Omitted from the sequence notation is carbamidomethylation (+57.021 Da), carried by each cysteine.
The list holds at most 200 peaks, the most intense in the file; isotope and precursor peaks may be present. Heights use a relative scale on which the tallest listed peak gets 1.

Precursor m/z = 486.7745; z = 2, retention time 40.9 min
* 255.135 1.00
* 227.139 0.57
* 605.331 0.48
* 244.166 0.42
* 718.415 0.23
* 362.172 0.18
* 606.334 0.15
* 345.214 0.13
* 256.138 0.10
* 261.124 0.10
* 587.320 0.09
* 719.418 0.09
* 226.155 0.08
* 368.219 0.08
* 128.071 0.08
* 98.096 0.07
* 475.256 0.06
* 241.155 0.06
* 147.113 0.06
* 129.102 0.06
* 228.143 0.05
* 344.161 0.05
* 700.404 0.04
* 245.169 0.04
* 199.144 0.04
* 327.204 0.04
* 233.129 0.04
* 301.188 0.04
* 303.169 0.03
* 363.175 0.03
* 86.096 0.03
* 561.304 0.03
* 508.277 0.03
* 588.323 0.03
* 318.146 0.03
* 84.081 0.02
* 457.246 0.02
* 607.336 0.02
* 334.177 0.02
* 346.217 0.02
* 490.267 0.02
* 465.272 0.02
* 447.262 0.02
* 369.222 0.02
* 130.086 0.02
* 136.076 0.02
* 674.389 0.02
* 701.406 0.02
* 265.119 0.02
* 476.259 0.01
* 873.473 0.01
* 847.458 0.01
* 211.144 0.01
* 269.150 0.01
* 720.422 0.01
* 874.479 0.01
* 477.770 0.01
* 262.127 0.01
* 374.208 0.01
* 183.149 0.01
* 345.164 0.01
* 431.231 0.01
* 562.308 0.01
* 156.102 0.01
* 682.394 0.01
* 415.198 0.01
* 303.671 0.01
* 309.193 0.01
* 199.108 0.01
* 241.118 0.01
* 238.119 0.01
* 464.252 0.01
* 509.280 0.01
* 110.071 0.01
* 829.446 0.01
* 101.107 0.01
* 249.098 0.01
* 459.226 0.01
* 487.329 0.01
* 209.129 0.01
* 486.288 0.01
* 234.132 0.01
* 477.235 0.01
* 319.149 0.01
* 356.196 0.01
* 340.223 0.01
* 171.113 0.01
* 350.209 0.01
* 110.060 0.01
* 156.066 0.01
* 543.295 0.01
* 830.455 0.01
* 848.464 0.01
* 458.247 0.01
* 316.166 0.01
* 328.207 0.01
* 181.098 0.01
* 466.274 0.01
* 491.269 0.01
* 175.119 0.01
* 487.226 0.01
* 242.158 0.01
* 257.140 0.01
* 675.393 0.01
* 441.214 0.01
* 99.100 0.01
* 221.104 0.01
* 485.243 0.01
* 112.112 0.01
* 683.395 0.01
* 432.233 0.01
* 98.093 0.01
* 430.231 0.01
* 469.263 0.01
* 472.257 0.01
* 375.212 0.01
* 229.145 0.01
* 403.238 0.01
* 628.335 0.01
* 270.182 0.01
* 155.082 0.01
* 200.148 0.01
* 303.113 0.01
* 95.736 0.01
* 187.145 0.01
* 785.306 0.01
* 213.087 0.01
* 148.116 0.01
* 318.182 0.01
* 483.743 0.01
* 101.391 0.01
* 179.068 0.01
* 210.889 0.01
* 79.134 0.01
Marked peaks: 147.113 [y1] | 244.166 [y2] | 345.214 [y3] | 508.277 [y4] | 605.331 [y5] | 303.169 [y5++] | 718.415 [y6] | 847.458 [y7] | 255.135 [b2] | 368.219 [b3] | 465.272 [b4] | 628.335 [b5] | 129.102 [y1-H2O] | 130.086 [y1-NH3] | 226.155 [y2-H2O] | 327.204 [y3-H2O] | 490.267 [y4-H2O] | 587.320 [y5-H2O] | 700.404 [y6-H2O] | 829.446 [y7-H2O] | 350.209 [b3-H2O] | 447.262 [b4-H2O] | 98.096 [a1] | 227.139 [a2] | 340.223 [a3] | 477.770 [p-H2O++] | 171.113 [int(TP-CO)] | 181.098 [int(TP-H2O)] | 183.149 [int(IP-CO)] | 199.108 [int(TP)] | 211.144 [int(IP)] | 233.129 [int(PY-CO)] | 261.124 [int(PY)] | 265.119 [int(YT)] | 344.161 [int(PYT-H2O)] | 362.172 [int(PYT)] | 374.208 [int(IPY)] | 459.226 [int(PYTP)] | 475.256 [int(IPYT)] | 84.081 [Imm-K-NH3] | 86.096 [Imm-L/I] | 101.107 [Imm-K] | 136.076 [Imm-Y] | 99.100 [a1 iso1] | 148.116 [y1 iso1] | 228.143 [a2 iso1] | 229.145 [a2 iso2] | 234.132 [int(PY-CO) iso1] | 245.169 [y2 iso1] | 256.138 [b2 iso1] | 257.140 [b2 iso2] | 262.127 [int(PY) iso1] | 303.671 [y5++ iso1] | 328.207 [y3-H2O iso1] | 345.164 [int(PYT-H2O) iso1] | 346.217 [y3 iso1] | 363.175 [int(PYT) iso1] | 369.222 [b3 iso1] | 375.212 [int(IPY) iso1] | 466.274 [b4 iso1] | 476.259 [int(IPYT) iso1] | 491.269 [y4-H2O iso1] | 509.280 [y4 iso1] | 588.323 [y5-H2O iso1] | 606.334 [y5 iso1] | 607.336 [y5 iso2] | 701.406 [y6-H2O iso1] | 719.418 [y6 iso1] | 720.422 [y6 iso2] | 830.455 [y7-H2O iso1] | 848.464 [y7 iso1]
Peptide candidates:
  [Delta:H(2)C(2)]-VEIPYTPK (prob. 90%)
Mods: an acetaldehyde adduct on the N-terminus
Monoisotopic mass: 971.5328 Da
Explained intensity: 89%
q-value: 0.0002
Precursor neutral mass: 971.534 Da

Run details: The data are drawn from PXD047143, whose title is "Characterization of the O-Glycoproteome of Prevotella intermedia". The sample comes from Prevotella intermedia ATCC 25611 = DSM 20706. Recorded for this sample: strain: ATCC 25611. The peptides come from proteins digested with trypsin. MS instrument: Orbitrap Fusion Lumos.